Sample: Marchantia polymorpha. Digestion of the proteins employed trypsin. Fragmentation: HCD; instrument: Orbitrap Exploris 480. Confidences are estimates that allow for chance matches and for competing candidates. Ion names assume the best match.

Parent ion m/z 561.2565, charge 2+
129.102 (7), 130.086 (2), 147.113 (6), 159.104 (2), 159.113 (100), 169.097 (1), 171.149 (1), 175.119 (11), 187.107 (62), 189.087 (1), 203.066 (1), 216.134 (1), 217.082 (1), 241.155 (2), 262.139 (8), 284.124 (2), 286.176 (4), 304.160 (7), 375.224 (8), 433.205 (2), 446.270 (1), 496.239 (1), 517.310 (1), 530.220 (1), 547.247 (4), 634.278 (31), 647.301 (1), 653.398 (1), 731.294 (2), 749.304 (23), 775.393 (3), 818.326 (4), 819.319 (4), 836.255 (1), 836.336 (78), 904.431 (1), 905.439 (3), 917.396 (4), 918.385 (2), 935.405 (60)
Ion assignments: y1 +R 175.119 | y2 +E 304.160 | y3 +E 433.205 | y4 +N 547.247 | y5 +S 634.278 | y6 +D 749.304 | y7 +S 836.336 | y8 +V 935.405 | b2 +SV 187.107 | b3 +V 286.176 | y4-NH3 530.220 | y6-H2O 731.294 | y7-H2O 818.326 | y8-H2O 917.396 | y8-NH3 918.385 | b2-H2O 169.097 | a2 159.113 | int(SD) 203.066
Peptide: SVVSDSNEER [0.99]
Mods: none; Monoisotopic mass: 1120.4996 Da; Backbone bonds with an ion: 8 of 9; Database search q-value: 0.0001; Protein: Uncharacterized protein (AXG93_3556s1030, A0A176WJB8); Residues: 552-561; Measured neutral mass: 1120.498 Da